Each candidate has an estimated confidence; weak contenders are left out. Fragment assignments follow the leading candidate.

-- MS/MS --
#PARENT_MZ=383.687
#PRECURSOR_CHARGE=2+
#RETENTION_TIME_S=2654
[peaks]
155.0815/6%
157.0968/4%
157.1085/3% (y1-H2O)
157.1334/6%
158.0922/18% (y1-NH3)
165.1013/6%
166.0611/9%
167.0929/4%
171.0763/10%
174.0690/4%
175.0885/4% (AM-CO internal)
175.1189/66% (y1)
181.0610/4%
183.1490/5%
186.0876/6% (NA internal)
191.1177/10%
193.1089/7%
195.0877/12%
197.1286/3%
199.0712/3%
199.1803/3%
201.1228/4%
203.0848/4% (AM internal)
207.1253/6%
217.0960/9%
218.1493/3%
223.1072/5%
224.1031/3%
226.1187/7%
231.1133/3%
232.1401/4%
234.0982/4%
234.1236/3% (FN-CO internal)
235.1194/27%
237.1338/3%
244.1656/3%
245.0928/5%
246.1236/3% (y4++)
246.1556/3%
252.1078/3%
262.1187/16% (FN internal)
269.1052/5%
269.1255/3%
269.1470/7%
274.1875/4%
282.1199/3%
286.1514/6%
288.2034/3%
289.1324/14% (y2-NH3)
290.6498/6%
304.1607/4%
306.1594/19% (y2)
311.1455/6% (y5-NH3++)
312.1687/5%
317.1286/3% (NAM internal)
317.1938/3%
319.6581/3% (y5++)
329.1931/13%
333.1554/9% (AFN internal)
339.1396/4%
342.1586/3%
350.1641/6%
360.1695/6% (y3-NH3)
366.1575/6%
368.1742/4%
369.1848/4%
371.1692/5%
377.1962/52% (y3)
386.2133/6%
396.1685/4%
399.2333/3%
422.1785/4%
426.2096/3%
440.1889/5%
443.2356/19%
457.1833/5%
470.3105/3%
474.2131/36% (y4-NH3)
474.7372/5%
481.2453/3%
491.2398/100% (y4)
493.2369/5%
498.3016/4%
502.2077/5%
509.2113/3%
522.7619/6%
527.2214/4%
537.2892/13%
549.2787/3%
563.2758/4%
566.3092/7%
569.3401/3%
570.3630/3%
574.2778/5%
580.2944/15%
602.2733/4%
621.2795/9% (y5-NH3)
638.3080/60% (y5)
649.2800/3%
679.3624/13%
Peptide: GAFNAMR
ID confidence: confident, 99%
Mods: none
Formula: C32H51N11O9S
Intensity explained: 50%
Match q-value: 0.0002
Species: Ruegeria pomeroyi
Further peaks fit a co-eluting peptide: ESTGHGSPLPHMVHGGPGR [z=5] - y2 232.1401, y3 329.1931, y4 386.2133, y5 443.2356, y6 580.2944, y7 679.3624

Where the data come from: Species in the dataset: Alteromonas macleodii and Ruegeria pomeroyi DSS-3. The sample: strain: DSS-3; material: cells; medium: glucose + acetate. The proteins had been digested by trypsin. The instrument in this experiment was Orbitrap Fusion.